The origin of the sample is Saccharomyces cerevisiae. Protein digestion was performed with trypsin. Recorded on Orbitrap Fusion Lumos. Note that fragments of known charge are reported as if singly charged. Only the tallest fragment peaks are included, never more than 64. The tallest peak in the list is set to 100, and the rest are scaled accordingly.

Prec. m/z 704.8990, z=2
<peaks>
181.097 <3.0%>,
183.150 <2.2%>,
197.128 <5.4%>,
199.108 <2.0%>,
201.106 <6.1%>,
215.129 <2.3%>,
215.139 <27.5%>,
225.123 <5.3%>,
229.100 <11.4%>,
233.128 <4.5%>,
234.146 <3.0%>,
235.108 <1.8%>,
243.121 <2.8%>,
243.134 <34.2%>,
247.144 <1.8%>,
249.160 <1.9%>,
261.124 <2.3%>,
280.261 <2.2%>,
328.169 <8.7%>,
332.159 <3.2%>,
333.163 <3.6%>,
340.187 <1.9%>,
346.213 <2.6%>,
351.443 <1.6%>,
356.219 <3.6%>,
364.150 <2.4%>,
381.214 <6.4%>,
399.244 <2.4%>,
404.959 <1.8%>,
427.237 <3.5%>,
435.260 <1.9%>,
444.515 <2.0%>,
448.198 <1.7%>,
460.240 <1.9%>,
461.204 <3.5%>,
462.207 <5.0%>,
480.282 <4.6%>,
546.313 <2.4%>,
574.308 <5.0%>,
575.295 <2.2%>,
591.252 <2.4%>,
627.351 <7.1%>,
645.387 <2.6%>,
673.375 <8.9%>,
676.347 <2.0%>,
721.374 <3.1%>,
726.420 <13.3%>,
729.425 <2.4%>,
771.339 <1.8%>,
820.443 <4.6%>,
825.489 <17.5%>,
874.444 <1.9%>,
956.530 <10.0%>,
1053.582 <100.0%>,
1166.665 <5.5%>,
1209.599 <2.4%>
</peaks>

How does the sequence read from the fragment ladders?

For precursor m/z 704.8990 and charge 2+: neutral mass 1407.783 Da.

y ions: C-terminus first, starting mass water plus a proton (19.018):
y2 234.146: +215.128 = a gap (could be K + S, in either order)
y3 381.214: +147.068 = F
y4 480.282: +99.068 = V
y5 627.351: +147.069 = F
y6 726.420: +99.069 = V
y7 825.489: +99.069 = V
y8 956.530: +131.041 = M
y9 1053.582: +97.052 = P
y10 1166.665: +113.083 = L/I
Remainder from the last y ion to MH+: 242.13 = a gap (could be E + L/I, or K + N, in either order)

Series: b; read from: N-terminus; start: a proton (1.007):
b2 243.134: +242.127 = a gap (could be E + L/I, or K + N, in either order)
b3 356.219: +113.085 = L/I

These steps get as far as [242.127 Da]LPMVVFVF[215.128 Da], leaving the gaps open. I and L are not distinguished.

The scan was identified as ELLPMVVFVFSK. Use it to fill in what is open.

EL accounts for the 242.127 gap (calc. 242.127).
SK accounts for the 215.128 gap (calc. 215.127).
The peptide's calculated mass is 1407.784 Da.

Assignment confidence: 99%
Matched peaks: [(201.11, "internal-PM-CO"), (215.14, "a2"), (225.12, "b2-H2O"), (229.10, "internal-PM"), (234.15, "y2"), (235.11, "internal-FS"), (243.13, "b2"), (247.14, "internal-VF"), (328.17, "internal-PMV"), (346.21, "internal-VVF"), (356.22, "b3"), (381.21, "y3"), (427.24, "internal-PMVV"), (435.26, "b4-H2O"), (480.28, "y4"), (574.31, "internal-PMVVF"), (627.35, "y5"), (673.38, "internal-PMVVFV"), (726.42, "y6"), (825.49, "y7"), (956.53, "y8"), (1053.58, "y9"), (1166.67, "y10")]